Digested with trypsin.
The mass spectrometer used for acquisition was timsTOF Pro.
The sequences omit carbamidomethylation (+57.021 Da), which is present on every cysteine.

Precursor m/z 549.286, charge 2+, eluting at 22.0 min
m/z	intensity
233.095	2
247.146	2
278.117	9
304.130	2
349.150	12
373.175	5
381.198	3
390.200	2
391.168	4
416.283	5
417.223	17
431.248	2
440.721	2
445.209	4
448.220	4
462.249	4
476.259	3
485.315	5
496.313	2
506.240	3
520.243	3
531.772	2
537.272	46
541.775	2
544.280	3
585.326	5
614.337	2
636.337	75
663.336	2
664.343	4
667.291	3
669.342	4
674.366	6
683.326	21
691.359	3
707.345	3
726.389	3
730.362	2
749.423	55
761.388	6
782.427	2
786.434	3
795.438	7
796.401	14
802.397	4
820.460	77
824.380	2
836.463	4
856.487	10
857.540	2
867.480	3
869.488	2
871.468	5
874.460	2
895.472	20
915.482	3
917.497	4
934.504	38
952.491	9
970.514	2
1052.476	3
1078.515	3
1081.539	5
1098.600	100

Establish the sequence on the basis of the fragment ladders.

Neutral mass 1096.557 Da (precursor m/z 549.286, 2+).

y series, C-terminal residue first, counted from water plus a proton (19.018):
y? 390.200: +371.182 = an open gap
y? 537.272: +147.072 = F
y? 636.337: +99.065 = V
y? 749.423: +113.086 = L/I
y? 820.460: +71.037 = A
y? 934.504: +114.044 = N
Subtracting the last y ion from MH+: 163.06 = Y

b ladder (N-terminus first), start = proton (1.007):
b2 278.117: +277.110 = a gap (could be N + Y, in either order)
b3 349.150: +71.033 = A

Combined: YNALVF[371.182]. These steps give only the mass of each gap. Read L as L or I.

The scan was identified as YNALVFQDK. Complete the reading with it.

371.182 = QDK (calculated 371.180)
Its calculated mass is 1096.555 Da, and the precursor gives 1096.557.

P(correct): 0.99
Peaks accounted for: 390.200 is y3, 537.272 is y4, 636.337 is y5, 749.423 is y6, 820.460 is y7, 934.504 is y8, 278.117 is b2, 349.150 is b3, 373.175 is y3-17, 520.243 is y4-17, 445.209 is b4-17, 544.280 is b5-17, 247.146 is VF internal